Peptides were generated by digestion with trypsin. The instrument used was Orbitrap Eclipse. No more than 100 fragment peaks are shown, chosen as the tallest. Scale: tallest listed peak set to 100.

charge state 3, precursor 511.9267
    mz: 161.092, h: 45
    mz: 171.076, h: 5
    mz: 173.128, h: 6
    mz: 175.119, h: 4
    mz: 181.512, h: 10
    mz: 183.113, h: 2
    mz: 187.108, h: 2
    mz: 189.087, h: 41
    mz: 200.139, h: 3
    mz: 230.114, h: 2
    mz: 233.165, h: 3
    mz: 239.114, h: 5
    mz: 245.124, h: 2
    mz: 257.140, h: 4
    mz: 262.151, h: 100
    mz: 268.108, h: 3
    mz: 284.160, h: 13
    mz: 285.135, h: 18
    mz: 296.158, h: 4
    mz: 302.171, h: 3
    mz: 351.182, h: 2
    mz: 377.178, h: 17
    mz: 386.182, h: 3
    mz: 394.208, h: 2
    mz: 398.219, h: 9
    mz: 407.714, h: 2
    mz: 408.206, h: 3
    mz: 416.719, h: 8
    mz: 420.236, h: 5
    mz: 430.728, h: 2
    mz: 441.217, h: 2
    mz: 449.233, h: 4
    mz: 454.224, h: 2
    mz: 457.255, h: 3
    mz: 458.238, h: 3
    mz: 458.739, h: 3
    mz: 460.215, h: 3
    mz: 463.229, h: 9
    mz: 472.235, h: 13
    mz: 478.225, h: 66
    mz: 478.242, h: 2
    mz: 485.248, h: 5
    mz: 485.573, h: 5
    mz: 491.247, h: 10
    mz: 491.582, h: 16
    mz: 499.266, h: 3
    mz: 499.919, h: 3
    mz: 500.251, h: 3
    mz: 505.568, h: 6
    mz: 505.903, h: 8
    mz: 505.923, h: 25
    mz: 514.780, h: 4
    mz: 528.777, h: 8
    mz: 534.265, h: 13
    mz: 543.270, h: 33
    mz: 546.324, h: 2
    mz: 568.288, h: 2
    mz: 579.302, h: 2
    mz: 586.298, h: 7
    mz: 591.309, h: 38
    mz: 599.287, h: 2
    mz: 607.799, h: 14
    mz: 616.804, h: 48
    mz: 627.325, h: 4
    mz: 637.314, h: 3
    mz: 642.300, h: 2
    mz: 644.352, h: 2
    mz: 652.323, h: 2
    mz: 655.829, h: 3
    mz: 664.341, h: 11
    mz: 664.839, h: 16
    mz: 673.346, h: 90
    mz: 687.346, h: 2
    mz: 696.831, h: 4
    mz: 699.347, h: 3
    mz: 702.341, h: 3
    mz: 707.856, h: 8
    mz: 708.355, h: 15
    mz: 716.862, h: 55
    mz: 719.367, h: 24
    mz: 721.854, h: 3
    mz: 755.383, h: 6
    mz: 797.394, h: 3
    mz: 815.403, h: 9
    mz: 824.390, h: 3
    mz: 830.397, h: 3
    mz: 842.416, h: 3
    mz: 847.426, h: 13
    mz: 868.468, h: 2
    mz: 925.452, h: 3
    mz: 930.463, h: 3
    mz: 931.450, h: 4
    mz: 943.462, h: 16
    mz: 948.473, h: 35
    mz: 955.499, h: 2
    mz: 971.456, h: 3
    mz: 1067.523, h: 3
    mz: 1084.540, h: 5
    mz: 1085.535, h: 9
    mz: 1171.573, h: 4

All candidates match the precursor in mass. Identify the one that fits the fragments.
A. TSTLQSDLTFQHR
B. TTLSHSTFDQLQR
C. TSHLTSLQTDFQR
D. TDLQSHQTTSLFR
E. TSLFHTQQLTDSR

Option E: TSLFHTQQLTDSR. The counts of b and y ions that match are 5 for A, 2 for B, 7 for C, 2 for D and 24 for E.

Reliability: high
Explained peaks: 175.119: y1 +R, 262.151: y2 +S, 377.178: y3 +D, 478.225: y4 +T, 591.309: y5 +L, 296.158: y5++, 719.367: y6 +Q, 847.426: y7 +Q, 948.473: y8 +T, 1085.535: y9 +H, 543.270: y9++, 616.804: y10++ +F, 673.346: y11++ +L, 449.233: y11+++, 716.862: y12++ +S, 478.242: y12+++, 189.087: b2 +TS, 302.171: b3 +L, 586.298: b5 +FH, 687.346: b6 +T, 815.403: b7 +Q, 408.206: b7++, 943.462: b8 +Q, 472.235: b8++, 528.777: b9++ +L, 579.302: b10++ +T, 245.124: y2-NH3, 460.215: y4-H2O, 702.341: y6-NH3, 351.182: y6-H2O++, 830.397: y7-NH3, 930.463: y8-H2O, 931.450: y8-NH3, 1067.523: y9-H2O, 534.265: y9-H2O++, 607.799: y10-H2O++, 664.341: y11-H2O++, 664.839: y11-NH3++, 707.856: y12-H2O++, 708.355: y12-NH3++, 171.076: b2-H2O, 284.160: b3-H2O, 568.288: b5-H2O, 797.394: b7-H2O, 925.452: b8-H2O, 463.229: b8-H2O++, 161.092: a2, 505.923: prec-H2O+++, 230.114: int(TQ), 239.114: int(HT), 257.140: int(FH-CO), 285.135: int(FH), 386.182: int(FHT), 398.219: int(LFH), 485.248: int(SLFH), 499.266: int(LFHT)